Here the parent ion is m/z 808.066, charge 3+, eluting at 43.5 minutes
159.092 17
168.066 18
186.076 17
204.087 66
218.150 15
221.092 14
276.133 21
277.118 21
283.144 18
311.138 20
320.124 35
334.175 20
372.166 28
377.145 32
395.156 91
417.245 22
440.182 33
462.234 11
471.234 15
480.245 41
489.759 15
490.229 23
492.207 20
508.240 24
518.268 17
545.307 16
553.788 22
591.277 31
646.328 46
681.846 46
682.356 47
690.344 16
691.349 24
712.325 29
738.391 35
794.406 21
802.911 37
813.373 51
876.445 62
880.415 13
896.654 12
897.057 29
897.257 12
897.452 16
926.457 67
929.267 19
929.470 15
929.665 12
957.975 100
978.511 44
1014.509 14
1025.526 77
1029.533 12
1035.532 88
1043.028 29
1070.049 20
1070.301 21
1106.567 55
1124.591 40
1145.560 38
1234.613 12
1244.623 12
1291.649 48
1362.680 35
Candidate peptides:
#1 SSYGIYFEIAGQAGPAQHQAQAK - 0.99
Mods: none
Calculated mass: 2421.1713 Da
Cleavages seen: 15 of 22
Precursor neutral mass: 2421.176 Da
Peptide ends: one end was not made by the enzyme
Assigned peaks: {"218.150": "y2", "417.245": "y4", "545.307": "y5", "682.356": "y6", "978.511": "y9", "489.759": "y9(2+)", "1035.532": "y10", "518.268": "y10(2+)", "1106.567": "y11", "553.788": "y11(2+)", "1291.649": "y13", "646.328": "y13(2+)", "1362.680": "y14", "681.846": "y14(2+)", "738.391": "y15(2+)", "802.911": "y16(2+)", "876.445": "y17(2+)", "957.975": "y18(2+)", "1014.509": "y19(2+)", "1043.028": "y20(2+)", "395.156": "b4", "508.240": "b5", "320.124": "b3-H2O", "377.145": "b4-H2O", "490.229": "b5-H2O", "480.245": "a5", "221.092": "internal-YG", "277.118": "internal-FE", "283.144": "internal-YF-CO", "311.138": "internal-YF", "334.175": "internal-YGI", "440.182": "internal-YFE"}

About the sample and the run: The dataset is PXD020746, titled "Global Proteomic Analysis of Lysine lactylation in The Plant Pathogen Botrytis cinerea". Sample conditions: organism: Botrytis cinerea; strain: B05.10; material: mycelium; genotype: wild type; medium: YEPD; extract: anti-lactyllysine enriched tryptic peptides. Proteins were proteolysed with trypsin. Data were collected with HCD fragmentation on Q Exactive HF.